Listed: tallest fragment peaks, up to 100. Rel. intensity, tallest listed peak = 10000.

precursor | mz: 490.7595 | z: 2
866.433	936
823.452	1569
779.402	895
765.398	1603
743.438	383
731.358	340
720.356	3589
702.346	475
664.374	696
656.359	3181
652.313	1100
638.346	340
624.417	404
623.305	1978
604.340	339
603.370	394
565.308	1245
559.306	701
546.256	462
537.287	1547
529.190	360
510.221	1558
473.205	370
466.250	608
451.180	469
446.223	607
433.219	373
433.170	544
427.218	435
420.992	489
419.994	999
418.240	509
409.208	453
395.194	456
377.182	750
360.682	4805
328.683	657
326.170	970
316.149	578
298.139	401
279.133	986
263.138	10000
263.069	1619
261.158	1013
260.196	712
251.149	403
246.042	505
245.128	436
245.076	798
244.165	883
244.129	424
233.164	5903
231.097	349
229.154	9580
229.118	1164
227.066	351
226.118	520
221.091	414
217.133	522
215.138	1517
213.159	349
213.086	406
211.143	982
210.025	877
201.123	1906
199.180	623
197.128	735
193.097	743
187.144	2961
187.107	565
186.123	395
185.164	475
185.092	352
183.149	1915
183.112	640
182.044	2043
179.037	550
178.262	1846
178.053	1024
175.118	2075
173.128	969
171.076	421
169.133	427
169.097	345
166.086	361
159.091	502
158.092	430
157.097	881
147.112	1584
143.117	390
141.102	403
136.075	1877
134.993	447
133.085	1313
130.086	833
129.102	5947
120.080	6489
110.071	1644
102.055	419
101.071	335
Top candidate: FLPLDM(ox)TK - 99%
Modified residues: oxidation on M6 | Formula: C45H73N9O13S | Calculated monoisotopic mass: 979.5049 Da | Precursor error: -0.4 ppm | Matched intensity: 34% | Bond coverage: 5 of 7 | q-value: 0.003 | Neutral mass: 979.504 Da | Residues whose order the peaks leave open: F1-L2, M6-T7
Matched peaks:
immonium F: 120.080
y1-H2O: 129.102
y1-NH3: 130.086
y1: 147.112
a2: 233.164
b2: 261.158
PLD internal: 326.170
y6-CH4SO²⁺: 328.683
y6²⁺: 360.682
y3-H2O: 377.182
y3: 395.194
y4-CH4SO: 446.223
PLDM(ox) internal: 473.205
y4: 510.221
y5-CH4SO: 559.306
y5: 623.305
y6-CH4SO: 656.359
y6-H2O: 702.346
y6: 720.356

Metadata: The protease used was trypsin. Acquired on Orbitrap Fusion Lumos with HCD.